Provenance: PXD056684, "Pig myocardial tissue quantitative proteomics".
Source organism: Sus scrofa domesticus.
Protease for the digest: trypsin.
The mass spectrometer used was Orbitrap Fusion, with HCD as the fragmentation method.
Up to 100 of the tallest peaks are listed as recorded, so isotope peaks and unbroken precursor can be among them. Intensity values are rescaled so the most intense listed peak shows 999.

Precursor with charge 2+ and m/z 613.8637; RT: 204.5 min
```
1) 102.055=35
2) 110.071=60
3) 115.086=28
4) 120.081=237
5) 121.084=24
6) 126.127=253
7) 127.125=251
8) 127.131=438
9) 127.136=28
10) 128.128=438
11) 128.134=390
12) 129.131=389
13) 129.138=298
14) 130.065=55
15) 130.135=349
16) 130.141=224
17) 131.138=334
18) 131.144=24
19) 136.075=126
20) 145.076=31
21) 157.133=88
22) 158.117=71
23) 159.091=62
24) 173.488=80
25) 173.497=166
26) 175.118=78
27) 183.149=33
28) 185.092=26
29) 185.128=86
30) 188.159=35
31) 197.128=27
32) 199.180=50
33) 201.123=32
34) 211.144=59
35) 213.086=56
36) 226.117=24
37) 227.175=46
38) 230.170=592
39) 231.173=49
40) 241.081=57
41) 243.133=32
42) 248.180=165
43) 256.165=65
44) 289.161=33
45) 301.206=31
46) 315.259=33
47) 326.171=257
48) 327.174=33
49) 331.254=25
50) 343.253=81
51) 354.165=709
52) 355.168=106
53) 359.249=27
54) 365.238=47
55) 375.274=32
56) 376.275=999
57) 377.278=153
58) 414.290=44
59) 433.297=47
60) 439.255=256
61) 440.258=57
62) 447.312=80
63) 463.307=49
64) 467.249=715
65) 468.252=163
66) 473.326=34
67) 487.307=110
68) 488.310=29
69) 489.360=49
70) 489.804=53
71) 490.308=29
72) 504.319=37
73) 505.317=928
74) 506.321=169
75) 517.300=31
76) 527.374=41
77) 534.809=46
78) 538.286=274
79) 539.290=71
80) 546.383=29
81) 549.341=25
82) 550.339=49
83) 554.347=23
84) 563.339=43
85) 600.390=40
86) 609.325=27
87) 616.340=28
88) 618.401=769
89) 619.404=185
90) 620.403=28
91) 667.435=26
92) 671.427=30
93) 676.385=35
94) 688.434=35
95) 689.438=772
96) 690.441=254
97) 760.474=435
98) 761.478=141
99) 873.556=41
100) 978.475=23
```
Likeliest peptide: [+42.0106]-EVVPAEIAK[+229.1629] (85%); or something unlisted (15%)
Modified residues: acetylation on the N-terminus and a TMT 6/10/11-plex tag on K9; Calculated monoisotopic mass: 1225.7121 Da; Matched intensity: 57%; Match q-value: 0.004; From protein: Uncharacterized protein (A0A8D0PXH5); Measured neutral mass: 1225.713 Da; Order not fixed by the main ion series: E1-P4, E6-I7
Fragment annotation:
m/z 102.055: Imm-E
m/z 126.127: reporter
m/z 127.125: reporter
m/z 127.131: reporter
m/z 127.136: reporter
m/z 128.128: reporter
m/z 128.134: reporter
m/z 129.131: reporter
m/z 129.138: reporter
m/z 130.135: reporter
m/z 130.141: reporter
m/z 131.138: reporter
m/z 131.144: reporter
m/z 230.170: cleaved tag
m/z 231.173: cleaved tag iso1
m/z 243.133: a2
m/z 359.249: y1-NH3
m/z 376.275: y1
m/z 377.278: y1 iso1
m/z 439.255: a4
m/z 440.258: a4 iso1
m/z 447.312: y2
m/z 467.249: b4
m/z 468.252: b4 iso1
m/z 538.286: b5
m/z 539.290: b5 iso1
m/z 671.427: y4-H2O
m/z 689.438: y4
m/z 690.441: y4 iso1
m/z 760.474: y5
m/z 761.478: y5 iso1